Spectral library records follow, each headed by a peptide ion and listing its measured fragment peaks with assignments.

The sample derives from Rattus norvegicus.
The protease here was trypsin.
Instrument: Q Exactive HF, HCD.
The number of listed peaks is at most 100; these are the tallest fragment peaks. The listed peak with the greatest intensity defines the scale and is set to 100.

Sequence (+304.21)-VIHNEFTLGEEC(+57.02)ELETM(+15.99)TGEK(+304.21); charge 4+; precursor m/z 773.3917
```
(120.081 : 14) = immonium F
(120.239 : 7)
(123.081 : 24)
(123.117 : 8)
(143.106 : 7)
(149.926 : 7)
(165.091 : 8)
(184.073 : 7)
(184.921 : 8)
(187.071 : 12) = internal GE
(197.079 : 9)
(213.087 : 9)
(215.139 : 8) = internal TL
(216.098 : 8)
(223.799 : 8)
(230.170 : 16)
(232.177 : 8)
(240.893 : 8)
(243.134 : 8) = internal EL
(256.796 : 8)
(269.798 : 9)
(272.070 : 13) = internal EC(+57.02)-H2O
(290.081 : 11) = internal EC(+57.02)
(298.175 : 9)
(304.022 : 100)
(304.033 : 41)
(305.214 : 23) = cleaved tag
(316.114 : 10) = internal GEE
(327.216 : 8)
(327.716 : 28) = b(3)²⁺
(351.610 : 7)
(360.714 : 12) = y(4)-H2O²⁺
(371.002 : 8)
(376.288 : 10) = a(1)
(384.738 : 44) = b(4)²⁺
(404.283 : 43) = b(1)
(435.262 : 11)
(449.259 : 67) = b(5)²⁺
(449.988 : 8)
(451.320 : 79) = y(1)
(467.690 : 9)
(489.391 : 8)
(499.791 : 7)
(508.796 : 11)
(517.367 : 54) = b(2)
(522.794 : 18) = b(6)²⁺
(523.295 : 20) = b(6)²⁺ M+1
(553.289 : 9)
(554.811 : 10)
(562.350 : 9) = y(2)-H2O
(564.313 : 59) = b(7)-H2O²⁺
(573.318 : 30) = b(7)²⁺
(619.600 : 8)
(620.854 : 14) = b(8)-H2O²⁺
(621.356 : 15) = b(8)-H2O²⁺ M+1
(637.384 : 42) = y(3)
(649.365 : 9) = b(9)-H2O²⁺
(654.425 : 22) = b(3)
(658.371 : 12) = b(9)²⁺
(658.871 : 15) = b(9)²⁺ M+1
(696.506 : 13)
(703.462 : 9)
(720.422 : 11) = y(4)-H2O
(722.891 : 23) = b(10)²⁺
(738.431 : 29) = y(4)
(768.471 : 10) = b(4)
(787.411 : 13) = b(11)²⁺
(897.510 : 11) = b(5)
(1045.581 : 9)
(1252.385 : 9)
(1282.764 : 9)
(1783.630 : 8)
(2359.304 : 10)
(2755.290 : 11)
(2998.554 : 11)
(3155.710 : 10)
(3162.102 : 11)
```
Probability correct: 0.90

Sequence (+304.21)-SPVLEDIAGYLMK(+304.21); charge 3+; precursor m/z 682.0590
```
(120.081 : 44)
(136.076 : 39) = immonium Y
(141.066 : 6)
(157.134 : 10)
(158.092 : 10)
(159.076 : 5)
(159.092 : 14)
(169.097 : 4)
(169.133 : 5)
(175.119 : 39)
(183.076 : 50)
(183.149 : 4)
(185.128 : 7)
(187.108 : 5)
(193.097 : 5)
(197.129 : 4)
(201.087 : 32)
(201.123 : 7)
(202.082 : 3)
(211.029 : 3)
(211.035 : 11)
(212.103 : 5)
(213.087 : 3)
(214.119 : 4)
(215.139 : 10)
(219.149 : 4)
(226.118 : 35)
(227.066 : 6)
(229.118 : 4)
(230.170 : 16)
(233.180 : 5)
(240.097 : 7)
(243.134 : 21)
(244.129 : 11)
(245.077 : 8)
(254.113 : 100)
(258.108 : 8)
(272.124 : 83)
(272.160 : 5)
(274.187 : 7)
(276.134 : 6)
(283.140 : 5)
(292.129 : 3) = internal AGY
(301.150 : 5)
(304.024 : 8)
(305.214 : 18) = cleaved tag
(323.224 : 5)
(340.150 : 3) = internal LED-H2O
(344.192 : 4)
(351.229 : 11)
(358.161 : 16) = internal LED
(361.219 : 15)
(371.193 : 6)
(375.202 : 3)
(376.251 : 3)
(385.208 : 21)
(387.166 : 9)
(388.287 : 5)
(390.303 : 4)
(392.246 : 21) = b(1)
(404.282 : 3)
(405.176 : 6)
(415.750 : 5)
(416.227 : 4)
(418.298 : 9)
(430.208 : 3)
(441.210 : 4)
(451.319 : 51) = y(1)
(458.236 : 10)
(473.264 : 3)
(475.262 : 29)
(486.232 : 3)
(514.251 : 5)
(515.351 : 7)
(531.382 : 5)
(554.282 : 3) = internal PVLED
(557.302 : 4)
(560.373 : 8) = a(3)
(574.331 : 31)
(580.362 : 3)
(581.358 : 4)
(582.360 : 37) = y(2)
(587.364 : 4)
(588.367 : 66) = b(3)
(673.432 : 3)
(695.443 : 12) = y(3)
(701.453 : 22) = b(4)
(709.383 : 6)
(721.399 : 34)
(830.495 : 6) = b(5)
(831.446 : 6)
(832.429 : 16)
(849.457 : 43)
(915.527 : 7) = y(5)
(943.460 : 3)
(945.521 : 44) = b(6)
(960.489 : 10)
(961.476 : 6)
(978.500 : 57)
(1091.583 : 17)
```
Probability correct: 0.99

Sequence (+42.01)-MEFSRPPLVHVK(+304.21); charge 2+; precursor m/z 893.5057
```
(120.081 : 10) = immonium F
(136.076 : 2)
(146.064 : 5) = a(1)
(173.150 : 3)
(174.059 : 15) = b(1)
(175.119 : 3)
(179.170 : 3)
(195.113 : 2)
(198.088 : 6)
(200.103 : 8)
(202.119 : 4)
(209.140 : 6)
(210.214 : 5)
(210.220 : 8)
(211.145 : 4)
(222.158 : 3)
(225.099 : 3)
(227.114 : 6)
(230.170 : 29)
(232.177 : 4)
(233.125 : 8)
(233.181 : 12)
(235.108 : 4)
(237.135 : 8)
(249.124 : 3)
(259.108 : 2)
(280.203 : 3)
(303.101 : 23) = b(2)
(304.030 : 5)
(305.215 : 22) = cleaved tag
(308.197 : 12) = internal PPL
(321.226 : 3)
(323.226 : 3)
(326.146 : 5)
(336.204 : 3) = internal VHV
(344.156 : 7)
(346.141 : 3)
(374.182 : 7)
(379.271 : 11)
(388.289 : 11)
(391.210 : 3) = internal FSR
(398.205 : 3)
(407.266 : 22) = internal PPLV
(422.176 : 4) = a(3)
(447.273 : 4) = internal PLVH
(450.170 : 10) = b(3)
(451.320 : 100) = y(1)
(485.216 : 2)
(503.227 : 3)
(516.329 : 5)
(526.314 : 2)
(531.328 : 3)
(537.201 : 4) = b(4)
(544.325 : 14) = internal PPLVH
(547.357 : 6) = y(7)²⁺
(550.389 : 50) = y(2)
(589.331 : 4)
(615.397 : 4)
(643.394 : 11) = internal PPLVHV
(661.424 : 4)
(664.375 : 5)
(665.309 : 14) = a(5)
(675.294 : 2) = b(5)-H2O
(678.448 : 7)
(687.448 : 17) = y(3)
(693.303 : 27) = b(5)
(742.460 : 3) = y(10)²⁺
(749.485 : 8)
(773.331 : 3) = b(6)-NH3
(786.519 : 3) = y(4)
(803.429 : 2)
(875.527 : 5)
(876.513 : 4)
(932.573 : 2)
(933.567 : 4)
(936.582 : 4)
(937.585 : 5)
(972.499 : 8) = a(8)
(996.652 : 4) = y(6)
(1000.492 : 4) = b(8)
(1071.566 : 12) = a(9)
(1093.705 : 11) = y(7)
(1099.563 : 7) = b(9)
(1208.627 : 9) = a(10)
(1219.600 : 3) = b(10)-NH3
(1236.621 : 7) = b(10)
(1307.695 : 17) = a(11)
(1327.792 : 3)
(1335.695 : 4) = b(11)
(1353.702 : 12)
(1556.843 : 5)
(1607.838 : 5)
(1608.843 : 6)
(1610.855 : 2)
(1611.855 : 5)
(1612.857 : 7)
(1624.866 : 14)
(1625.865 : 24)
(1628.877 : 15)
(1629.881 : 27)
```
Probability correct: 0.99

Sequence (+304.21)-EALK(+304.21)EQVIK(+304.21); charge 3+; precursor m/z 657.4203
```
(120.081 : 18)
(136.076 : 19)
(138.055 : 5)
(155.081 : 6)
(157.108 : 5)
(158.092 : 7)
(173.150 : 6)
(174.153 : 11)
(175.119 : 52)
(176.160 : 5)
(179.170 : 6)
(199.107 : 5)
(212.103 : 8)
(217.133 : 9)
(230.170 : 98)
(232.177 : 10)
(233.180 : 24)
(248.193 : 6)
(258.108 : 5)
(288.202 : 6)
(304.029 : 18)
(305.214 : 69) = cleaved tag
(321.208 : 7)
(323.225 : 19)
(376.288 : 10)
(388.288 : 32)
(390.302 : 6)
(404.283 : 24)
(406.262 : 13) = a(1)
(418.298 : 14)
(434.257 : 58) = b(1)
(450.316 : 5)
(451.320 : 100) = y(1)
(461.302 : 5)
(477.296 : 5) = a(2)
(487.320 : 16)
(498.264 : 7)
(505.294 : 52) = b(2)
(516.308 : 5)
(522.354 : 5)
(525.844 : 9) = b(4)²⁺
(530.342 : 5)
(562.351 : 8)
(564.404 : 52) = y(2)
(573.368 : 6)
(576.364 : 6)
(578.376 : 8)
(587.386 : 10)
(590.362 : 9) = b(5)²⁺
(590.381 : 6) = a(3)
(599.883 : 34)
(608.396 : 91)
(611.347 : 5)
(612.784 : 5)
(617.402 : 31)
(618.378 : 29) = b(3)
(629.390 : 5)
(635.405 : 12)
(640.396 : 9)
(654.394 : 37) = b(6)²⁺
(663.472 : 16) = y(3)
(675.394 : 5)
(689.926 : 7)
(703.929 : 17) = b(7)²⁺
(760.464 : 6) = b(8)²⁺
(774.498 : 7) = y(4)-NH3
(791.530 : 13) = y(4)
(875.402 : 6)
(876.406 : 7)
(893.546 : 5)
(894.557 : 10)
(902.555 : 8) = y(5)-H2O
(905.551 : 6)
(907.063 : 10)
(907.565 : 12)
(920.563 : 11)
(1013.669 : 5)
(1019.574 : 5)
(1023.588 : 7)
(1038.613 : 4)
(1041.620 : 6)
(1059.670 : 6)
(1076.699 : 5)
(1147.634 : 5)
(1151.644 : 7)
(1152.648 : 9)
(1222.719 : 4)
(1223.720 : 5)
(1246.697 : 5)
(1249.705 : 5)
(1250.724 : 10)
(1251.713 : 11)
(1363.790 : 5)
(1364.796 : 6)
(1585.940 : 6)
(1647.948 : 7)
(1649.944 : 8)
(1655.966 : 7)
(1657.977 : 13)
(1659.979 : 14)
```
Probability correct: 0.99

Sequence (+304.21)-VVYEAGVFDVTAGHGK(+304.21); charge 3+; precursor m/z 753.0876
```
(120.081 : 39) = immonium F
(122.072 : 3)
(136.076 : 28) = immonium Y
(145.097 : 2) = internal TA-CO
(155.081 : 3) = internal TA-H2O
(157.097 : 6) = internal GV
(167.093 : 12) = internal GH-CO
(173.092 : 3) = internal TA
(174.153 : 3)
(174.160 : 3)
(175.119 : 11)
(178.061 : 4)
(183.076 : 3)
(183.113 : 5) = internal VT-H2O
(187.108 : 5)
(195.088 : 18) = internal GH
(201.123 : 5) = internal VT
(209.103 : 3)
(212.103 : 3)
(226.119 : 3)
(227.103 : 3)
(228.134 : 5) = internal AGV
(230.170 : 23)
(232.177 : 4)
(233.180 : 10)
(235.108 : 4) = internal FD-CO
(235.144 : 5) = internal VY-CO
(252.109 : 3) = internal GHG
(258.108 : 3) = internal EAG
(263.103 : 15) = internal FD
(263.139 : 4) = internal VY
(265.118 : 2) = internal YE-CO
(266.125 : 4) = internal AGH
(278.182 : 3)
(279.178 : 2)
(293.113 : 9) = internal YE
(298.139 : 4) = internal DVT-H2O
(304.021 : 3)
(304.230 : 3)
(305.214 : 38) = cleaved tag
(311.171 : 3)
(316.150 : 3) = internal DVT
(323.204 : 31) = y(3)²⁺
(323.225 : 7)
(333.711 : 4)
(334.196 : 14)
(339.166 : 3)
(339.177 : 4)
(350.191 : 7)
(351.714 : 9) = y(4)²⁺
(362.171 : 7) = internal VFD
(364.150 : 3) = internal YEA
(376.288 : 28) = a(1)
(387.233 : 6) = y(5)²⁺
(388.288 : 11)
(390.304 : 6)
(392.181 : 4) = internal VYE
(398.232 : 19)
(404.283 : 76) = b(1)
(418.298 : 12)
(419.192 : 3) = internal GVFD
(425.804 : 3)
(433.750 : 14)
(437.757 : 6) = y(6)²⁺
(445.208 : 4)
(451.320 : 38) = y(1)
(462.261 : 9)
(475.356 : 4) = a(2)
(487.291 : 2) = y(7)²⁺
(489.280 : 2)
(490.229 : 3)
(503.351 : 67) = b(2)
(507.338 : 4)
(508.341 : 100) = y(2)
(521.760 : 3)
(526.244 : 3)
(543.270 : 5)
(548.372 : 3)
(555.358 : 5)
(562.315 : 6)
(638.419 : 7) = a(3)
(645.401 : 22) = y(3)
(666.415 : 39) = b(3)
(667.385 : 5)
(702.422 : 26) = y(4)
(767.462 : 6) = a(4)
(773.459 : 16) = y(5)
(784.415 : 3)
(795.457 : 52) = b(4)
(866.495 : 23) = b(5)
(874.507 : 15) = y(6)
(905.506 : 2) = b(6)-H2O
(923.516 : 82) = b(6)
(973.574 : 5) = y(7)
(994.588 : 5) = a(7)
(1022.584 : 16) = b(7)
(1088.601 : 3) = y(8)
(1235.669 : 3) = y(9)
(1284.679 : 7) = b(9)
(1343.678 : 6)
```
Probability correct: 0.99

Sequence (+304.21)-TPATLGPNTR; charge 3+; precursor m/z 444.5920
```
(124.112 : 2)
(136.076 : 2)
(141.102 : 3) = internal PA-CO
(141.139 : 4)
(143.118 : 2)
(155.082 : 6) = internal GP
(158.093 : 6) = y(1)-NH3
(169.097 : 2) = internal PA
(169.134 : 3)
(175.119 : 18) = y(1)
(187.144 : 10)
(189.638 : 2)
(194.648 : 3)
(212.103 : 7) = internal PN
(213.087 : 2)
(215.114 : 2)
(216.098 : 2) = internal NT
(226.164 : 4)
(230.170 : 8)
(233.180 : 2)
(235.622 : 3) = y(4)-NH3²⁺
(238.164 : 3)
(243.156 : 3)
(244.135 : 8) = y(4)²⁺
(248.194 : 3)
(252.134 : 6) = internal PAT-H2O
(255.145 : 2)
(258.109 : 3)
(259.140 : 3) = y(2)-NH3
(269.125 : 4) = internal GPN
(270.145 : 2) = internal PAT
(276.167 : 5) = y(2)
(286.677 : 7)
(296.124 : 2)
(300.675 : 6)
(304.026 : 4)
(305.214 : 23) = cleaved tag
(309.188 : 13)
(312.167 : 2)
(313.151 : 5) = internal PNT
(315.201 : 3)
(321.207 : 2)
(323.225 : 3)
(337.223 : 3)
(350.707 : 5)
(352.162 : 2)
(356.157 : 2)
(359.028 : 2)
(362.236 : 14)
(362.272 : 4)
(364.203 : 2)
(364.704 : 28)
(370.172 : 2) = internal GPNT
(371.743 : 4)
(373.183 : 8) = y(3)-NH3
(376.251 : 4)
(378.267 : 11) = a(1)
(388.252 : 17)
(388.288 : 2)
(390.210 : 13) = y(3)
(404.283 : 2)
(405.259 : 5)
(406.262 : 100) = b(1)
(406.715 : 2) = y(8)-NH3²⁺
(415.228 : 6) = y(8)²⁺
(420.712 : 2)
(428.725 : 3)
(429.226 : 36)
(433.273 : 6)
(441.315 : 2)
(451.320 : 16)
(453.209 : 2)
(456.249 : 2)
(463.284 : 9)
(464.762 : 3)
(470.235 : 5) = y(4)-NH3
(478.760 : 6)
(487.263 : 29) = y(4)
(508.342 : 13)
(509.247 : 2)
(510.231 : 4)
(518.327 : 3)
(526.274 : 2) = y(5)-H2O
(527.258 : 12) = y(5)-NH3
(532.342 : 6)
(544.284 : 63) = y(5)
(546.358 : 12) = a(3)
(572.348 : 5)
(574.353 : 31) = b(3)
(579.379 : 3)
(582.333 : 2)
(600.343 : 16)
(631.374 : 5)
(647.406 : 3) = a(4)
(657.368 : 11) = y(6)
(657.390 : 12) = b(4)-H2O
(669.401 : 2)
(675.400 : 10) = b(4)
(758.417 : 7) = y(7)
(811.442 : 2) = y(8)-H2O
```
Probability correct: 0.99